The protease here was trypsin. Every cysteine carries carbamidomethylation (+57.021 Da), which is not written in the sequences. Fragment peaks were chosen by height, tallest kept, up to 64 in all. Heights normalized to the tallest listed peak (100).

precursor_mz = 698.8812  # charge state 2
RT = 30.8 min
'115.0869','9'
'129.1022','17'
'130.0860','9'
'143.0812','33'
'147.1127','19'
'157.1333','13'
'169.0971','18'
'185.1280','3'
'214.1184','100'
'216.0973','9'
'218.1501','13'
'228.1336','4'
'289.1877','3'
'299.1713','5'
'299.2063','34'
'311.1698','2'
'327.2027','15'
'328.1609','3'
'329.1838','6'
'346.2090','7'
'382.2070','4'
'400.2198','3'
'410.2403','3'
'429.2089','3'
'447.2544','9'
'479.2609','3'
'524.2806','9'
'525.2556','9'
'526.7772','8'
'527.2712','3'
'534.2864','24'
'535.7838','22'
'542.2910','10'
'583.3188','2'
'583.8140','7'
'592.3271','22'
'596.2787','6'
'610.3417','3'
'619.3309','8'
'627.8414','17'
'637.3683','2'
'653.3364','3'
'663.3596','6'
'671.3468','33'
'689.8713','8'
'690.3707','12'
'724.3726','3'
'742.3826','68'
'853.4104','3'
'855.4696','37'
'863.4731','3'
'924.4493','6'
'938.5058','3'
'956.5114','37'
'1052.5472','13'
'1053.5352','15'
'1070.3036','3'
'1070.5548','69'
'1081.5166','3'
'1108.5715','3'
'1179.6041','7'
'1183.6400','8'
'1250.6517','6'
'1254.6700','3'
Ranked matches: {"AAAINTIAHSTGAAK": "99%"}
Chemical formula: C59H101N19O20
Precursor mass error: +0.6 ppm
Explained intensity: 92%
Ion assignments: y1 +K = 147.1127 | y2 +A = 218.1501 | y3 +A = 289.1877 | y4 +G = 346.2090 | y5 +T = 447.2544 | y6 +S = 534.2864 | y7 +H = 671.3468 | y8 +A = 742.3826 | y9 +I = 855.4696 | y10 +T = 956.5114 | y11 +N = 1070.5548 | y11(2+) = 535.7838 | y12 +I = 1183.6400 | y12(2+) = 592.3271 | y13 +A = 1254.6700 | y13(2+) = 627.8414 | y14(2+) +A = 663.3596 | b2 +AA = 143.0812 | b3 +A = 214.1184 | b4 +I = 327.2027 | b6 +NT = 542.2910 | b9 +IAH = 863.4731 | b12 +STG = 1108.5715 | b13 +A = 1179.6041 | b14 +A = 1250.6517 | y1-H2O = 129.1022 | y1-NH3 = 130.0860 | y4-NH3 = 329.1838 | y7-H2O = 653.3364 | y8-H2O = 724.3726 | y10-H2O = 938.5058 | y11-H2O = 1052.5472 | y11-NH3 = 1053.5352 | y11-H2O(2+) = 526.7772 | y11-NH3(2+) = 527.2712 | y12-H2O(2+) = 583.3188 | y12-NH3(2+) = 583.8140 | y13-NH3(2+) = 619.3309 | b6-H2O = 524.2806 | b7-H2O = 637.3683 | a2 = 115.0869 | a4 = 299.2063 | prec-H2O(2+) = 689.8713 | prec-NH3(2+) = 690.3707 | AI-CO internal = 157.1333 | AI internal = 185.1280 | NT internal = 216.0973 | IN internal = 228.1336 | AIN internal = 299.1713 | AINT internal = 400.2198